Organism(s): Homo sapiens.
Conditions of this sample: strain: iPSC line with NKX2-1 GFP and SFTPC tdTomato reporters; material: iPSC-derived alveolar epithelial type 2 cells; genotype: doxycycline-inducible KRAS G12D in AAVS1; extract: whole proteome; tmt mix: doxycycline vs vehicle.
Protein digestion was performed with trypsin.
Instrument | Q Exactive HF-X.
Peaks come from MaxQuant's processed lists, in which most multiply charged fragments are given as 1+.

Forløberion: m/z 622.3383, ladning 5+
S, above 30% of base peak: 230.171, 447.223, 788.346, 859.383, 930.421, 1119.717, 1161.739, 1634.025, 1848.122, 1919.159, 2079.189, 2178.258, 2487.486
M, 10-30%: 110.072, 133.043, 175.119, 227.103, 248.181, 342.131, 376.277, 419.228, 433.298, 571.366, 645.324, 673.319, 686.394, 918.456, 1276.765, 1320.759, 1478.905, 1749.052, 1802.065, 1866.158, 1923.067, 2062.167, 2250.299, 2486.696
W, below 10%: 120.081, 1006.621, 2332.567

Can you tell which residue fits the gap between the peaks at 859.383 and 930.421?
Gap: 71.038 | Match: alanine (A) | Residue mass: 71.037

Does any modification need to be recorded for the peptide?
Yes, report a TMT 6/10/11-plex tag on the N-terminus, carbamidomethylation on C2, carbamidomethylation on C9, a TMT 6/10/11-plex tag on K13, deamidation on N14, a TMT 6/10/11-plex tag on K17 and a TMT 6/10/11-plex tag on K21.

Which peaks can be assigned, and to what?
376.277: y1 +K[TMT6plex]
433.298: y2 +G
1161.739: y7
1276.765: y8 +N[Deamidated]
1634.025: y9 +K[TMT6plex]
1749.052: y10 +D
1848.122: y11 +V
1919.159: y12 +A
2079.189: y13 +C[Carbamidomethyl]
2178.258: y14 +V
447.223: b2 +[TMT6plex]-GC[Carbamidomethyl]
673.319: b4 +PE
788.346: b5 +D
859.383: b6 +A
930.421: b7 +A
2062.167: y13-NH3
419.228: a2
645.324: a4
227.103: int. PE
342.131: int. PED
133.043: C(cam) immonium
230.171: whole tag

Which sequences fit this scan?
1) [TMT6plex]-GC[Carbamidomethyl]PEDAAVC[Carbamidomethyl]AVDK[TMT6plex]N[Deamidated]GSK[TMT6plex]NLGK[TMT6plex]	99%

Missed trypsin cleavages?
2 left uncut: after K13 and K17.

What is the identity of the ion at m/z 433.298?
The ion at m/z 433.298 is y2, corresponding to the last 2 residues (GK), charge 1+.